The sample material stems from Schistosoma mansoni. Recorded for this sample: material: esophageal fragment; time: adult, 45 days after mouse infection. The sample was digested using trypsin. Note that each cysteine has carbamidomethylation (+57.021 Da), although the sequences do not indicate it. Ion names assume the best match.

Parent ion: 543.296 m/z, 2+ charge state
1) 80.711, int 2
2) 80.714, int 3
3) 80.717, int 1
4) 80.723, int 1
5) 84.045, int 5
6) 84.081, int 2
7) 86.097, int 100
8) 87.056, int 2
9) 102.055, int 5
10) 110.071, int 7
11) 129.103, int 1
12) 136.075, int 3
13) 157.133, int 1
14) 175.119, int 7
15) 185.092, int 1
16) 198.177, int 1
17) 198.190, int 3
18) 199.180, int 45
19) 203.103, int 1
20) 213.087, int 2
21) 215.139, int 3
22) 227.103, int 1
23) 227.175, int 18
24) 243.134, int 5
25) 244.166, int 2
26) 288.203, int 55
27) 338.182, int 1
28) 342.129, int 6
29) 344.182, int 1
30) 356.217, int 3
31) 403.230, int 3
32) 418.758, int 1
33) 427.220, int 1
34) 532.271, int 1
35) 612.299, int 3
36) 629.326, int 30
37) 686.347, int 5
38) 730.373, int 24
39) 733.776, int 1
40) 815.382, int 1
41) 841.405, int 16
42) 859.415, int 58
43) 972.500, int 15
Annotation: 175.119 (y1) | 288.203 (y2) | 403.230 (y3) | 532.271 (y4) | 629.326 (y5) | 730.373 (y6) | 859.415 (y7) | 972.500 (y8) | 227.175 (b2) | 356.217 (b3) | 612.299 (y5-NH3) | 841.405 (y7-H2O) | 199.180 (a2) | 215.139 (internal LE-CO) | 227.103 (internal PE) | 243.134 (internal LE) | 342.129 (internal PED) | 344.182 (internal LET) | 84.045 (Imm-E-H2O) | 86.097 (Imm-L/I) | 102.055 (Imm-E)
Candidate: ILETPEDIR [99%]
Modified residues: none | Monoisotopic mass: 1084.5764 Da | Explained intensity: 90% | Bond coverage: 8 of 8 | From protein: Spectrin alpha chain (A0A5K4F8H0) | Taxon: Schistosoma mansoni | Measured neutral mass: 1084.577 Da | Residues whose order the peaks leave open: none